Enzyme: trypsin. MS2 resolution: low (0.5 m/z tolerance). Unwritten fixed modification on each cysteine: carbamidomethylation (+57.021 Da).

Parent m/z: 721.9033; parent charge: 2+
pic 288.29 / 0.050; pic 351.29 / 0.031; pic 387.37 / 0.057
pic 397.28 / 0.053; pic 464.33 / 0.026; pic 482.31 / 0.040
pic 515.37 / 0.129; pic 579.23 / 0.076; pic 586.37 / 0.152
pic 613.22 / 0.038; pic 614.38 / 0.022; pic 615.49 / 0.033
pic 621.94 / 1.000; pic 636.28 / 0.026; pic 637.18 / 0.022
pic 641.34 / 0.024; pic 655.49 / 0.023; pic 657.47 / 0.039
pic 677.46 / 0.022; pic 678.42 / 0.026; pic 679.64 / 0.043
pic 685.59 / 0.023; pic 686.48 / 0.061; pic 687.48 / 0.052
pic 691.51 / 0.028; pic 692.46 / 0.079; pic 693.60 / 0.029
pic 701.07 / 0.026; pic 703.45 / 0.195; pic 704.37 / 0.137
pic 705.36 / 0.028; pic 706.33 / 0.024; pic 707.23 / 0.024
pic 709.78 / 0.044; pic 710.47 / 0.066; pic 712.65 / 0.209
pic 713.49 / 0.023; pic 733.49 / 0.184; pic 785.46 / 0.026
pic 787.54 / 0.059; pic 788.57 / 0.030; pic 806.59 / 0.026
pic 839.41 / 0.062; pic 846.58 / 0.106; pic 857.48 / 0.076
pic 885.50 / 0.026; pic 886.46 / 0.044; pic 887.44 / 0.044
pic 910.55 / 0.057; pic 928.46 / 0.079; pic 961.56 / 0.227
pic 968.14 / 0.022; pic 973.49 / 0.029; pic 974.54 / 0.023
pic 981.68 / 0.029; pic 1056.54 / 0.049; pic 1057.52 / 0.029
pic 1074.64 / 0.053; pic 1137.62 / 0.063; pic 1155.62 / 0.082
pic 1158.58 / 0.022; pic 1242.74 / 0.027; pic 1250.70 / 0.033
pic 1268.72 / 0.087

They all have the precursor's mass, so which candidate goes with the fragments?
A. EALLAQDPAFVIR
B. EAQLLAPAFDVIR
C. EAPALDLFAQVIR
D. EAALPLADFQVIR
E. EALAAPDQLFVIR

The answer is C, EAPALDLFAQVIR. b and y ion matches: 9 for A, 8 for B, 18 for C, 13 for D and 8 for E.

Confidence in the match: near certain
Matched peaks: y2 at 288.29, b4-H2O at 351.29, y3 at 387.37, b5-H2O at 464.33, b5 at 482.31, y4 at 515.37, b6-H2O at 579.23, y5 at 586.37, y11²⁺ at 621.94, y12²⁺ at 657.47, b7-H2O at 692.46, b7-H2O iso1 at 693.60, b7 at 710.47, prec-H2O²⁺ at 712.65, y6 at 733.49, b8-H2O at 839.41, y7 at 846.58, b8 at 857.48, b9-H2O at 910.55, b9 at 928.46, y8 at 961.56, b10 at 1056.54, b10 iso1 at 1057.52, y9 at 1074.64, b11-H2O at 1137.62, b11 at 1155.62, y11 at 1242.74, b12-H2O at 1250.70, b12 at 1268.72